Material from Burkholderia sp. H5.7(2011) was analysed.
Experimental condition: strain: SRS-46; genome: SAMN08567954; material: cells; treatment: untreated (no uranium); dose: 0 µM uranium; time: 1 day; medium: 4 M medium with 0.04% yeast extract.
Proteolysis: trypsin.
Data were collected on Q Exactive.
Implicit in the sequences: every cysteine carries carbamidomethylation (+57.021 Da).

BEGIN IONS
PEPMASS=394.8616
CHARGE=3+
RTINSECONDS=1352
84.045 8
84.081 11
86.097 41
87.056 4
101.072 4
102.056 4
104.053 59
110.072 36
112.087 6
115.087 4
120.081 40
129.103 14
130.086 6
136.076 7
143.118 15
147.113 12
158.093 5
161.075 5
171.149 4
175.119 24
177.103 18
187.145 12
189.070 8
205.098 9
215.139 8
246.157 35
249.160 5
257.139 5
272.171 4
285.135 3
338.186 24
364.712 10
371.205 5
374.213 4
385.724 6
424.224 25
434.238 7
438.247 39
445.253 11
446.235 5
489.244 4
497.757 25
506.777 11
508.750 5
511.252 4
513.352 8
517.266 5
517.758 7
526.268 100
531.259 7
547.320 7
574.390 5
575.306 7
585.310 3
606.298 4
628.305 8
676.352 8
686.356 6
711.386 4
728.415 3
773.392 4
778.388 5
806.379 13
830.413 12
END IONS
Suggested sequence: MGFGSTRAEAR
Match probability: 0.99
PTMs: none; Theoretical neutral mass: 1181.5611 Da; Error: +1.5 ppm; Explained intensity: 51%; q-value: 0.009; Measured neutral mass: 1181.563 Da
Identified fragments: immonium E-18 (84.045), immonium E (102.056), immonium M (104.053), immonium R-17 (112.087), immonium F (120.081), y1-17 (158.093), a2 (161.075), y1 (175.119), internal GF-28 (177.103), b2 (189.070), internal GF (205.098), y2 (246.157), y8^2+ (424.224), y4 (446.235), y9-17^2+ (489.244), y9^2+ (497.757), y10-18^2+ (517.266), y10-17^2+ (517.758), y10^2+ (526.268), y5-17 (585.310), y6-17 (686.356), y7-17 (773.392), y8-17 (830.413)